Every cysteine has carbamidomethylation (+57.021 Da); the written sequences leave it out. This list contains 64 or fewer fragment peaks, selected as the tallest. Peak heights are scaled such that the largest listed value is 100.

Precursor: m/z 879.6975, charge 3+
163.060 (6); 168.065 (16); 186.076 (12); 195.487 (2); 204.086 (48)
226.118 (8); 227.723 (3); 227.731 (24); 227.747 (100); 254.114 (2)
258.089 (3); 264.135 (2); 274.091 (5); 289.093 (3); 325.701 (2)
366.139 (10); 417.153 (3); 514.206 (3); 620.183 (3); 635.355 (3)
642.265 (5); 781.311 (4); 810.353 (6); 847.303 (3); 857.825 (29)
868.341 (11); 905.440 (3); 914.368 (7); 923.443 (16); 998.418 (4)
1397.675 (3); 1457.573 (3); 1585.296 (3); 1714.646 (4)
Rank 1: QCQPQPALPCSCDNISGCSAGSDK, probability 90%
Formula: C102H165N33O41S4 | Calculated monoisotopic mass: 2636.0724 Da | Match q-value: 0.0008 | Measured neutral mass: 2636.071 Da | Stretches of unproven order: Q1-C2, P6-A7, P9-C10, S11-I15, G17-K24
Matched peaks: 781.311: y_8+, 868.341: y_9+ +S, 1457.573: y_14+, 1714.646: y_16+ +PC, 857.825: y_16++, 914.368: y_17++ +L, 998.418: y_19++ +PA, 289.093: b_2+ +QC, 417.153: b_3+ +Q, 514.206: b_4+ +P, 642.265: b_5+ +Q, 810.353: b_7+ +PA, 923.443: b_8+ +L, 905.440: b_8-H2O+, 620.183: internal PCSCD

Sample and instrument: Enzyme: trypsin. Ion dissociation was performed by HCD.